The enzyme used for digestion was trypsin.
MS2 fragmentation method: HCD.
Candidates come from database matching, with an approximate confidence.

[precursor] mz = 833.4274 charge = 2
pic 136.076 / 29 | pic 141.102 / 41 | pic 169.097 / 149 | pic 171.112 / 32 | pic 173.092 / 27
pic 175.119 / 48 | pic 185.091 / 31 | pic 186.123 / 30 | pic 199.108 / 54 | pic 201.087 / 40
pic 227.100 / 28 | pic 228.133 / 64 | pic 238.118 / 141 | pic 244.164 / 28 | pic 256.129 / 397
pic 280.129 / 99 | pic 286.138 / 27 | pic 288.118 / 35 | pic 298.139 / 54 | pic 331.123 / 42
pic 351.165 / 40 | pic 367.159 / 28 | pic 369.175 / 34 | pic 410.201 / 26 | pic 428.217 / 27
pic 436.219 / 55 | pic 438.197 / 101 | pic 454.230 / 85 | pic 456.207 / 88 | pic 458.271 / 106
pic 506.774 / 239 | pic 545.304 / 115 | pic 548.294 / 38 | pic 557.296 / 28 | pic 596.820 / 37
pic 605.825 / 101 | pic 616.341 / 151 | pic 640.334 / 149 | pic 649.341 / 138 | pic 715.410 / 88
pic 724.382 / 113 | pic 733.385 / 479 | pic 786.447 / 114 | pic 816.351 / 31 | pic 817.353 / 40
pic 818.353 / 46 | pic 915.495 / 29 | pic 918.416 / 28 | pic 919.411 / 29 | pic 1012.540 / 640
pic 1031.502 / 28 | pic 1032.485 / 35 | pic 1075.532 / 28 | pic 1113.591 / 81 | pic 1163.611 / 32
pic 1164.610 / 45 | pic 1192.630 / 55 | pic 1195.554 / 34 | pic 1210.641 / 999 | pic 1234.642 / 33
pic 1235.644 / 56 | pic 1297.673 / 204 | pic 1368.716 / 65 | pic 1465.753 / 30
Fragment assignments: int(AP-CO) (141.102), int(AP) (169.097), int(AV) (171.112), a2 (173.092), y1 (175.119), int(SP) (185.091), int(PT) (199.108), b2 (201.087), int(PAS-H2O) (238.118), int(PAS) (256.129), b3-H2O (280.129), int(SPT) (286.138), b3 (298.139), b4-H2O (351.165), b4 (369.175), b5-H2O (438.197), int(PASPT) (454.230), b5 (456.207), y4 (458.271), y10^2 (506.774), y5 (545.304), y11-H2O^2 (548.294), y11^2 (557.296), y12-H2O^2 (596.820), y12^2 (605.825), y6 (616.341), y13-H2O^2 (640.334), y13^2 (649.341), y7 (715.410), y15-H2O^2 (724.382), y15^2 (733.385), y8 (786.447), y9 (915.495), y10 (1012.540), y11 (1113.591), y12-H2O (1192.630), y12 (1210.641), y13 (1297.673), y14 (1368.716), y15 (1465.753)
Candidates:
#1 EAPASPTPEAVASPVSR (99%)
Mods: none; Monoisotopic mass: 1664.8370 Da; Matched intensity: 86%; Precursor neutral mass: 1664.840 Da; Cleavage: one end was not made by the enzyme; Residues the ladder does not order: E1-A2, P14-S16